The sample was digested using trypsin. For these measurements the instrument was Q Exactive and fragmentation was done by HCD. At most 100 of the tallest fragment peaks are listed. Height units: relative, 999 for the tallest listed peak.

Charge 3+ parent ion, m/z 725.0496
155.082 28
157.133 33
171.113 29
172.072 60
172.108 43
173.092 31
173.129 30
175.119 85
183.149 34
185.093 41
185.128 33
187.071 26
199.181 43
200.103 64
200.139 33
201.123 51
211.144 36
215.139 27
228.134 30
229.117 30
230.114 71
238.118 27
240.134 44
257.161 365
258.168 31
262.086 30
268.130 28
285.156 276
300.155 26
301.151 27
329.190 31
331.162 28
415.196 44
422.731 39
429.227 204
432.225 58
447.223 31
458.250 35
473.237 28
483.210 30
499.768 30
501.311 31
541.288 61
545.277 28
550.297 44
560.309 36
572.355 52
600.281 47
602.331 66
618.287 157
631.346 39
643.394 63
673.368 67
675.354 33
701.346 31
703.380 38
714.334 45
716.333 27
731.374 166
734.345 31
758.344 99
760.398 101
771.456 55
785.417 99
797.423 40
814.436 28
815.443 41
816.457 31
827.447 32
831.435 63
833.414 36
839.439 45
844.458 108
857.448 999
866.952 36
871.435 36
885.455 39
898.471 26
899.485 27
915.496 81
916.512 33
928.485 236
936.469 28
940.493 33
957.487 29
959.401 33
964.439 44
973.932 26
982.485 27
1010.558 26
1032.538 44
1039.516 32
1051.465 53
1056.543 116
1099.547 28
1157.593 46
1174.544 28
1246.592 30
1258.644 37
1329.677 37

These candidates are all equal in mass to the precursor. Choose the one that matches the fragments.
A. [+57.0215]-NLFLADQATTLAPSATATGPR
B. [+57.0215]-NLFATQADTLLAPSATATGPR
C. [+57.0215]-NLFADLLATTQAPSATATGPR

C, namely [+57.0215]-NLFADLLATTQAPSATATGPR. Matched ions (b and y): 12 for A, 12 for B and 19 for C.

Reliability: fairly confident, 85%
Peak annotations:
m/z 155.082: int(GP)
m/z 157.133: int(LA-CO)
m/z 172.072: b1
m/z 172.108: int(QA-CO)
m/z 173.092: int(AT)
m/z 175.119: y1
m/z 185.093: int(PS)
m/z 185.128: int(LA)
m/z 187.071: int(AD)
m/z 200.103: int(QA)
m/z 201.123: int(DL-CO)
m/z 229.117: int(DL)
m/z 230.114: int(TQ)
m/z 257.161: a2
m/z 268.130: b2-NH3
m/z 285.156: b2
m/z 300.155: int(ADL)
m/z 301.151: int(TQA)
m/z 329.190: y3
m/z 331.162: int(TTQ)
m/z 415.196: b3-NH3
m/z 429.227: y9^2
m/z 432.225: b3
m/z 447.223: int(LFAD)
m/z 600.281: b5-H2O
m/z 602.331: y6
m/z 618.287: b5
m/z 673.368: y7
m/z 703.380: a6
m/z 731.374: b6
m/z 760.398: y8
m/z 816.457: a7
m/z 839.439: y9-H2O
m/z 844.458: b7
m/z 857.448: y9
m/z 898.471: b8-NH3
m/z 915.496: b8
m/z 928.485: y10
m/z 1039.516: y11-NH3
m/z 1056.543: y11
m/z 1157.593: y12
m/z 1258.644: y13
m/z 1329.677: y14